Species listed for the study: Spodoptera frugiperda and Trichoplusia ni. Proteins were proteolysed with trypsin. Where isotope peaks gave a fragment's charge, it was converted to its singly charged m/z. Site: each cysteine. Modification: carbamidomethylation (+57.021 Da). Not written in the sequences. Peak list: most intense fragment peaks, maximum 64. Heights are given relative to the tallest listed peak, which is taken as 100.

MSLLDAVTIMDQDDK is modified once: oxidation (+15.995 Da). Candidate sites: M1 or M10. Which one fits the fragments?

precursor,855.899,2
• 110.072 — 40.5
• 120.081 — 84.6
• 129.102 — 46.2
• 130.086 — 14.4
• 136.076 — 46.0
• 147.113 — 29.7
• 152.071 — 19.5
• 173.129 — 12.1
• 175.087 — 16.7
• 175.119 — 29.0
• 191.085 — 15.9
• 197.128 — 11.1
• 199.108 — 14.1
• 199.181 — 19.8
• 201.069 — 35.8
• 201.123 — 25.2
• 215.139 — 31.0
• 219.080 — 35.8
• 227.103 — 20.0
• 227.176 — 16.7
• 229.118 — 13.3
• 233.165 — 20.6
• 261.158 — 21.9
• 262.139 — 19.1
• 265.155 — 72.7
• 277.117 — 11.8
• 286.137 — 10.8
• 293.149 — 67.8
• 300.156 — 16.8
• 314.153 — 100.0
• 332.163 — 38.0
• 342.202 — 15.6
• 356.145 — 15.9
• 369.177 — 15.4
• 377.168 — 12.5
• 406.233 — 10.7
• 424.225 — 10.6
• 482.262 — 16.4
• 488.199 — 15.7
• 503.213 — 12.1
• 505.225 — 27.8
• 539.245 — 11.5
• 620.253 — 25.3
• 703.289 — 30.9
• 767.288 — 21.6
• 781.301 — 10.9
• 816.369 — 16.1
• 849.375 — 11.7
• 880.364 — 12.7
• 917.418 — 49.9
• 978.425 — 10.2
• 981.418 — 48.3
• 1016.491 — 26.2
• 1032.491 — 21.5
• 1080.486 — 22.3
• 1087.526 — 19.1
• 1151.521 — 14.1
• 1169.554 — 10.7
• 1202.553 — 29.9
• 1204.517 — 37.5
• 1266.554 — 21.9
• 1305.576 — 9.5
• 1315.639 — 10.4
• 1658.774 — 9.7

Assigned site M10: MSLLDAVTIM[Oxidation]DQDDK. b2 at 219.080, b3 at 332.163 and y8 at 981.418: consistent with M10, not with M1.

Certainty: firm, 99%
What each peak is: y1-18 at 129.10 | y1-17 at 130.09 | y1 at 147.11 | a2 at 191.09 | b2-18 at 201.07 | b2 at 219.08 | y2 at 262.14 | internal DAV at 286.14 | internal LDA at 300.16 | b3-18 at 314.15 | b3 at 332.16 | internal LLD at 342.20 | y3 at 377.17 | y4-17 at 488.20 | y4 at 505.23 | y5 at 620.25 | y6-64 at 703.29 | y6 at 767.29 | y7-64 at 816.37 | y7 at 880.36 | y8-64 at 917.42 | y8 at 981.42 | y9-64 at 1016.49 | y9 at 1080.49 | y10-64 at 1087.53 | y10 at 1151.52 | y11-64 at 1202.55 | y11 at 1266.55 | y12-64 at 1315.64